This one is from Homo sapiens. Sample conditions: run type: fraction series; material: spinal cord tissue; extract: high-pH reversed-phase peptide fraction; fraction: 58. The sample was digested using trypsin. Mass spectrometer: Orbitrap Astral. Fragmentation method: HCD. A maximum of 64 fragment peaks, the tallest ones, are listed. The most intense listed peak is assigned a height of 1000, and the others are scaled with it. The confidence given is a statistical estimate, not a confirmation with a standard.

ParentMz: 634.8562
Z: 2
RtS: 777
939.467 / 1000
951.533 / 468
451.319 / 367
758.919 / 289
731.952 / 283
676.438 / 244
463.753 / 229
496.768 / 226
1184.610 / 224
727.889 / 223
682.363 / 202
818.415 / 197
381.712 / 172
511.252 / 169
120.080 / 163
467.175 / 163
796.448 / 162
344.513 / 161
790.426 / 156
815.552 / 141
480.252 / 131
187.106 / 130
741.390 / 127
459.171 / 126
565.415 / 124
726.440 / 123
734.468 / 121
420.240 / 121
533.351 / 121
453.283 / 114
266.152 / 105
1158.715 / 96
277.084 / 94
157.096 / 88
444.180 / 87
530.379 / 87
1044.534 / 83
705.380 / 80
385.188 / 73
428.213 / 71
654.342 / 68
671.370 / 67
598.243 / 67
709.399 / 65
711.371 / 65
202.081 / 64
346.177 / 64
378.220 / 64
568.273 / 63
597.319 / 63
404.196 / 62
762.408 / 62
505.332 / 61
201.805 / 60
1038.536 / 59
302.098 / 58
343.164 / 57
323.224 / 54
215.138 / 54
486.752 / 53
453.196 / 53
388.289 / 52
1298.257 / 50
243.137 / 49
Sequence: [TMTpro]-EYGGLDVLV (confidence 0.45); or none of these (confidence 0.55)
Ion assignments: 939.467 -> b6; 654.342 -> b3; 711.371 -> b4; 597.319 -> b2; 1038.536 -> b7